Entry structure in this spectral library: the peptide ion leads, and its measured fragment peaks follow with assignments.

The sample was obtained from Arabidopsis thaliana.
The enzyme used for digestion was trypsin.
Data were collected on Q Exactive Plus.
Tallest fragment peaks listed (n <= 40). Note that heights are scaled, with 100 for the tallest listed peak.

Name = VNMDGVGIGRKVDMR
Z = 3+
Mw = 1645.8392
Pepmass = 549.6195
    127.087  3
    129.101  4
    136.062  1
    136.075  2
    147.076  3
    169.097  9
    170.092  3
    175.119  9 = y1
    186.123  5 = a2
    197.092  10 = b2-NH3
    210.025  16
    214.119  23 = b2
    218.095  2 = internal NM-CO
    246.090  1 = internal NM
    252.133  4
    289.132  3 = y2-NH3
    306.159  100 = y2
    308.157  3
    328.132  3 = b3-NH3
    339.067  1
    487.781  1 = y8++
    507.780  1 = y9-NH3++
    516.292  12 = y9++
    594.337  41 = y11++
    651.851  20 = y12++
    717.371  27 = y13++
    722.363  5
    726.427  6
    756.876  1
    757.373  1
    765.883  9 = y14-NH3++
    774.392  27 = y14++
    780.376  2
    844.440  1 = y7-NH3
    882.515  19
    997.541  10
    1014.564  1
    1128.580  15
    1226.606  2
    1242.625  9
Estimated probability: 0.99

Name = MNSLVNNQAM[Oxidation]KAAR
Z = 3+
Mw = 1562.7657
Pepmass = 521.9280
    129.102  59
    173.128  58
    175.119  68 = y1
    179.081  29
    185.164  28
    201.069  46
    201.123  70
    210.025  52
    246.090  52 = b2
    246.157  22 = y2
    262.085  23
    298.139  25
    299.061  88
    301.059  48
    315.166  28 = internal NSL
    317.193  54 = y3
    333.122  25 = b3
    401.185  24
    445.234  22
    445.290  48 = y4
    453.236  55 = y8++
    478.752  44
    493.746  23
    502.257  62
    510.254  47 = y9++
    510.752  79
    527.788  48 = y10-CH4SO++
    551.792  66
    559.791  82 = y10++
    560.287  100
    576.329  61
    592.325  29 = y5
    599.358  42 = y6-CH4SO
    647.366  78
    663.356  63 = y6
    717.856  24
    791.420  23 = y7
    956.496  60
    1003.494  23
    1020.473  25
Estimated probability: 0.95
Alternatives: M[Oxidation]NSLVNNQAMKAAR, probability 0.05

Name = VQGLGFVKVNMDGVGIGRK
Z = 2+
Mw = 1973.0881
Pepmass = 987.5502
    129.102  13 = y1-H2O
    195.051  66
    197.046  17
    210.025  33
    228.134  22 = b2
    285.157  35 = b3
    360.235  14 = y3
    370.246  11
    458.239  7 = y9-NH3++
    474.271  13
    486.235  19
    530.340  7 = y5
    558.333  11
    686.430  100 = y7
    701.398  12 = b7
    781.438  12
    781.940  19
    788.936  18 = y15++
    801.454  15 = y8
    873.985  39 = y17++
    914.492  14 = b18++
    923.505  45
    928.558  15 = b9
    929.518  18 = y18-NH3++
    932.490  7 = y9
    938.002  12 = y18++
    970.035  7
    970.526  11
    978.551  7 = precursor-H2O++
    979.037  33 = precursor-NH3++
    1046.541  38 = y10
    1145.612  63 = y11
    1273.701  63 = y12
    1288.680  25 = b12
    1289.666  13
    1372.772  30 = y13
    1519.848  7 = y14
    1576.877  30 = y15
    1746.932  17
    1747.958  15
Estimated probability: 0.99

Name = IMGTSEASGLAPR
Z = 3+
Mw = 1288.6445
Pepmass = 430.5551
    127.087  9
    130.050  12
    131.081  5 = internal GT-CO
    143.118  21 = internal GL-CO
    145.060  6 = internal SG
    159.076  11 = internal GT
    169.133  44
    171.076  4 = internal TS-H2O
    171.112  9 = internal GL
    175.119  27 = y1
    189.070  5 = internal MG
    189.086  5 = internal TS
    199.071  17 = internal SE-H2O
    210.025  44
    210.087  4
    217.081  16 = internal SE
    217.137  34 = a2
    228.098  10
    245.132  14 = b2
    255.144  42 = y2-NH3
    258.145  10 = internal SGL
    272.172  47 = y2
    288.118  5 = internal SEA
    343.208  100 = y3
    350.957  12
    352.956  5
    360.028  18
    361.026  5
    456.291  40 = y4
    472.222  5 = b5-H2O
    513.314  92 = y5
    582.338  5 = y6-H2O
    600.346  76 = y6
    601.267  10 = b6-H2O
    619.279  4 = b6
    645.400  10
    653.374  16 = y7-H2O
    671.384  38 = y7
    782.413  9 = y8-H2O
    869.448  10 = y9-H2O
Estimated probability: 0.99

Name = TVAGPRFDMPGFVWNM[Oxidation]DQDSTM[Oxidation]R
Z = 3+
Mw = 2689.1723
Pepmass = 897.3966
    120.081  74 = imm F
    130.065  12
    133.014  12
    151.024  11
    155.081  12 = internal GP
    159.092  100 = imm W
    173.128  43 = a2
    175.119  25 = y1
    201.123  25 = b2
    274.155  20
    284.104  10
    305.991  25
    423.202  10 = y3
    446.236  22 = y4-CH4SO
    458.048  27
    510.235  30 = y4
    624.813  11
    625.253  10 = y5
    639.310  11
    753.322  26 = y6
    804.352  11 = y7-CH4SO
    844.426  44 = b8
    868.349  23 = y7
    887.389  12
    951.388  20 = y8-CH4SO
    975.469  60 = b9
    1001.430  31
    1015.381  22 = y8
    1065.416  47
    1129.576  63
    1130.545  29
    1187.512  19
    1248.624  27 = a12
    1251.498  37 = y10-CH4SO
    1252.517  29
    1276.617  59 = b12
    1315.507  30 = y10
    1347.692  55 = a13
    1348.677  38
    1375.682  73 = b13
Estimated probability: 0.99